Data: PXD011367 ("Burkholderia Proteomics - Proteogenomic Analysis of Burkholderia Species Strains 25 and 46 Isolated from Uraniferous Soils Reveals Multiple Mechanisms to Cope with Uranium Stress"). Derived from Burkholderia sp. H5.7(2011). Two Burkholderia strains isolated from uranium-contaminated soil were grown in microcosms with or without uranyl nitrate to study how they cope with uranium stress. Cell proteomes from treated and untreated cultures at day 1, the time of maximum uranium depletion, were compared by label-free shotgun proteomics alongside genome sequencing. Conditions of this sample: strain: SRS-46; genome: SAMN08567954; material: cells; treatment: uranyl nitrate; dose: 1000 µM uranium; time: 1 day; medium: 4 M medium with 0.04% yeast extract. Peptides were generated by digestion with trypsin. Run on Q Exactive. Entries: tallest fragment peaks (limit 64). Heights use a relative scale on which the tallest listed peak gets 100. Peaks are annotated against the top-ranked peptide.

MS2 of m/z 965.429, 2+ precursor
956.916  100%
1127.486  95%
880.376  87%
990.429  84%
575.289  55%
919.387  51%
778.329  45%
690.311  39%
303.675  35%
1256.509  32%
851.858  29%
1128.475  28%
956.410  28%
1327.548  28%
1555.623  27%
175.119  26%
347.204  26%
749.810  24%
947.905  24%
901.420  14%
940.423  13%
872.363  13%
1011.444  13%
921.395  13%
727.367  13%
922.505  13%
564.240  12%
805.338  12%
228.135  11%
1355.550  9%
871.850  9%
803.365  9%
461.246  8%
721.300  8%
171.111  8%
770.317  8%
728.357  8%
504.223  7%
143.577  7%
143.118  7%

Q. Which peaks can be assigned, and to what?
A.
  175.119 y1
  347.204 y3
  461.246 y4
  575.289 y5
  690.311 y6
  805.338 y7
  919.387 y8
  990.429 y9
  1127.486 y10
  564.240 y10^2
  1256.509 y11
  1327.548 y12
  721.300 y13^2
  749.810 y14^2
  1555.623 y15
  778.329 y15^2
  851.858 y16^2
  880.376 y17^2
  171.111 b2
  228.135 b3
  803.365 b9
  940.423 b10
  1355.550 b14
  871.850 y17-NH3^2
  921.395 y18-NH3^2
  143.118 a2
  956.410 parent-H2O^2
  956.916 parent-NH3^2

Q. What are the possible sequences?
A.
1) AVGFGGNAEHANDDNNATR (99%)

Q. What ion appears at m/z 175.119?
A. What appears at m/z 175.119 is y1, namely the last residue (R), charge 1+.

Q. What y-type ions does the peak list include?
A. y1, y3, y4, y5, y6, y7, y8, y9, y10, y11, y12, y13, y14, y15, y16 and y17.

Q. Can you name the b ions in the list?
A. b2, b3, b9, b10 and b14.